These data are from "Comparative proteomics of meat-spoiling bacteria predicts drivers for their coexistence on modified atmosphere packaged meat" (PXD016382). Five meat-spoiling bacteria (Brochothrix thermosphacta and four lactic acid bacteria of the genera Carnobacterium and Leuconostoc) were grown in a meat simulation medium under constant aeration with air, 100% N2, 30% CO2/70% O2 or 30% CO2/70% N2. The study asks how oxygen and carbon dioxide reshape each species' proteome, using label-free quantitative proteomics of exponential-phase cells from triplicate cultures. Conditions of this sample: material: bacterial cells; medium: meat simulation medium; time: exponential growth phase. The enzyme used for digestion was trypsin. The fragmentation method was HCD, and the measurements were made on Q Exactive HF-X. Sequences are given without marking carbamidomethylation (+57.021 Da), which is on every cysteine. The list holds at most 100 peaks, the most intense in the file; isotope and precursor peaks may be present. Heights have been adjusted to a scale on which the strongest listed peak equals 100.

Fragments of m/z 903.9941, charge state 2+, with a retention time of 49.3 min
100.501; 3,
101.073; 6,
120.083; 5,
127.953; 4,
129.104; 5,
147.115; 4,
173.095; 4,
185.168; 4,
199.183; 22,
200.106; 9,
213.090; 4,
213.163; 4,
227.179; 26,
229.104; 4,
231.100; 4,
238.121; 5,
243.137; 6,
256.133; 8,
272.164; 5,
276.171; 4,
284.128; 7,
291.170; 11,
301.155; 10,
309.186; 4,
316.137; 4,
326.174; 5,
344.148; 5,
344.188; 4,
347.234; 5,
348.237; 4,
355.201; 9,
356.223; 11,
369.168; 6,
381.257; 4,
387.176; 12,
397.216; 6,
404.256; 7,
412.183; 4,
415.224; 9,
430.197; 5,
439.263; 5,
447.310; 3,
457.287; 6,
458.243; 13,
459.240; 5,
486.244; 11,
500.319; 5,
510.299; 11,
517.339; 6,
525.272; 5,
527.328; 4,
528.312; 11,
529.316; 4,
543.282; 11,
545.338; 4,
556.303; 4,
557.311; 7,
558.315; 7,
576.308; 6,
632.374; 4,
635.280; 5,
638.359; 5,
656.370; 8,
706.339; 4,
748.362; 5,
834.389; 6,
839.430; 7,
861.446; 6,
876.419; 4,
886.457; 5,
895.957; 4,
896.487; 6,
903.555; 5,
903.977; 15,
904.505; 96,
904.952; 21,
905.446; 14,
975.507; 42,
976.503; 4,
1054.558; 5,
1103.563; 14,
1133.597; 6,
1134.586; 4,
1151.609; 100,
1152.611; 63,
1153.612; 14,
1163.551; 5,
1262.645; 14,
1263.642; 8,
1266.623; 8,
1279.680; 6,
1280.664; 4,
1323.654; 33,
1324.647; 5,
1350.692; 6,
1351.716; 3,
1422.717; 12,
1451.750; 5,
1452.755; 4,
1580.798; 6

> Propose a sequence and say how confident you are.
LLETAQPGTTYDIIGSK (confidence 99%)

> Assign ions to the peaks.
1151.609,y11
1152.611,y11 iso1
227.179,b2
199.183,a2
1262.645,y12-NH3
1153.612,y11 iso2
356.223,b3
510.299,b5-H2O
291.170,y3
528.312,b5
301.155,int(TAQ)
415.224,int(LETA)
656.370,b6
1263.642,y12-NH3 iso1
256.133,int(PGT)
404.256,y4
101.073,imm Q
517.339,y5
1580.798,y15
1133.597,y11-H2O
896.487,y8
1279.680,y12
1350.692,y13
576.308,y11++
439.263,b4-H2O
326.174,int(LET-H2O)
638.359,b6-H2O
129.104,y1-H2O
238.121,int(PGT-H2O)
635.280,int(PGTTYD)
1054.558,y10
500.319,y5-NH3
430.197,int(ETAQ)
1451.750,y14
632.374,y6
1452.755,y14 iso1
147.115,y1
1134.586,y11-NH3
344.188,int(LET)
529.316,b5 iso1
Apparently also in the isolation window: MPSAVGYQPTLATEMGR [z=2] - b2 229.104, b3 316.137, b4 387.176, b5 486.244, b8 834.389, y9 975.507, y10 1103.563, y12 1323.654, y13 1422.717